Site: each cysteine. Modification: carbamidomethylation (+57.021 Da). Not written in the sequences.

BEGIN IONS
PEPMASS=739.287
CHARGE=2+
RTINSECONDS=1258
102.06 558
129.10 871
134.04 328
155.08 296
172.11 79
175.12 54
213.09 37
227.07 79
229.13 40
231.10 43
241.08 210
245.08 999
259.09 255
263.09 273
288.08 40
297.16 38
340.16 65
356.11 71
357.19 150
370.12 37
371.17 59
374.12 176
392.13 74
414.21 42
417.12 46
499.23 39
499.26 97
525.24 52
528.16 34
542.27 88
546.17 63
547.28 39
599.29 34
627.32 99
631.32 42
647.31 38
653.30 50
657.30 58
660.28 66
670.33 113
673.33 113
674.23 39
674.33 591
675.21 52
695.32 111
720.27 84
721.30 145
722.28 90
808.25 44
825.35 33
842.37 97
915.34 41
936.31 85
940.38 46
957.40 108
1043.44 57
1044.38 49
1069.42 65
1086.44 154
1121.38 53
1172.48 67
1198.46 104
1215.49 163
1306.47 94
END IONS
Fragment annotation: 134.04 y1 | 263.09 y2 | 392.13 y3 | 808.25 y7 | 936.31 y9 | 1121.38 y12 | 1306.47 y14 | 172.11 b1 | 229.13 b2 | 357.19 b3 | 414.21 b4 | 542.27 b6 | 599.29 b7 | 670.33 b8 | 842.37 b10 | 957.40 b11 | 1086.44 b12 | 1215.49 b13 | 245.08 y2-18 | 374.12 y3-18 | 340.16 b3-17 | 525.24 b6-17 | 653.30 b8-17 | 825.35 b10-17 | 940.38 b11-17 | 1069.42 b12-17 | 1198.46 b13-17 | 231.10 internal-EE-28 | 241.08 internal-EE-18 | 259.09 internal-EE | 288.08 internal-GDD | 417.12 internal-GDDE | 102.06 immonium E
Candidate peptides:
- (+43.01)-KGQGGAGAGDDEEED - 0.99
PTMs: carbamylation on the N-terminus | Share of listed intensity explained: 57% | Bond coverage: 12 of 14 | Protein match: Small ribosomal subunit protein uS4 (RPS9, P46781) | Position in protein: 180-194 | Protein's organism: Homo sapiens | Order taken from the database: G5-A6, G9-D10

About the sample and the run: The origin of the sample is Homo sapiens. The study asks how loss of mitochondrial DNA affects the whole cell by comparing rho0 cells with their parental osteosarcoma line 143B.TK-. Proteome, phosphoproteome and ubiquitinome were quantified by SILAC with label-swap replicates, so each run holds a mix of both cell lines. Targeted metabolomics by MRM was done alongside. Experimental condition: material: cells; strain: 143B.TK- and its rho0 derivative (mixed); method: SILAC labelling, Q Exactive; silac mix: rho0 cells versus parental 143B.TK- cells. Fragmentation used: HCD.